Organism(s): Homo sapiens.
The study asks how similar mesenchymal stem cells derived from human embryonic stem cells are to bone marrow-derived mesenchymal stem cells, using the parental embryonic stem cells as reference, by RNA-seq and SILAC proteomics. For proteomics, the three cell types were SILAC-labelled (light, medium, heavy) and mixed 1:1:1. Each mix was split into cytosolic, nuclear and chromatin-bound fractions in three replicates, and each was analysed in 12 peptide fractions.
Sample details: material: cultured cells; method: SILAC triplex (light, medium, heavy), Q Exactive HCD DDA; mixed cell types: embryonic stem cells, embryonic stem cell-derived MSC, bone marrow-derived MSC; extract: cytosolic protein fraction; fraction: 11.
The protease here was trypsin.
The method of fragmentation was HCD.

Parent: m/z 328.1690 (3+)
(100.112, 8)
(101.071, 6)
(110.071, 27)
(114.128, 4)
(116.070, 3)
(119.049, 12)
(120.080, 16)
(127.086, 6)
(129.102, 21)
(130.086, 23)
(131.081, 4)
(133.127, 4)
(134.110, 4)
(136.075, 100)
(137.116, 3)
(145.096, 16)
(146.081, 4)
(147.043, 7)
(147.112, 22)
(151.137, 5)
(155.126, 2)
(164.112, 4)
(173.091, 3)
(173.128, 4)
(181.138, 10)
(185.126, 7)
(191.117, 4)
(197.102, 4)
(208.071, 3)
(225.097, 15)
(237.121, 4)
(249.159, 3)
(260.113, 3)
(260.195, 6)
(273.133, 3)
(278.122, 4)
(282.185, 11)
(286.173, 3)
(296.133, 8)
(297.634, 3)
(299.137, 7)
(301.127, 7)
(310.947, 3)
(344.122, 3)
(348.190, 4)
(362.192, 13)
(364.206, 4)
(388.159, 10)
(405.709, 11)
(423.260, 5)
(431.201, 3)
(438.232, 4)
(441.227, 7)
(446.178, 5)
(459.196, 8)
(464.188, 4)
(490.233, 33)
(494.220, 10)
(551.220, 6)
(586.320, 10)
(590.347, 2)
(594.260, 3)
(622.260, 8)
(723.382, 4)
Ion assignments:
110.071  immonium H
129.102  y1-H2O+
130.086  y1-NH3+
136.075  immonium Y
145.096  a2+
147.112  y1+
173.091  b2+
197.102  internal SH-CO
225.097  internal SH
260.195  y2+
273.133  internal HY-CO
278.122  internal ASH-H2O
296.133  internal ASH
301.127  internal HY
362.192  y5++
388.159  internal SHY
405.709  y6++
423.260  y3+
441.227  y7++
459.196  internal ASHY
464.188  internal HYY
551.220  internal SHYY
586.320  y4+
723.382  y5+
Call: TASHYYIK
Match confidence: confident, 99%
Modified residues: none
Chemical formula: C46H67N11O13
Bonds covered: 7 of 7
Protein match: Activating signal cointegrator 1 complex subunit 3 (ASCC3, Q8N3C0)
Species: Homo sapiens
Order not fixed by the main ion series: none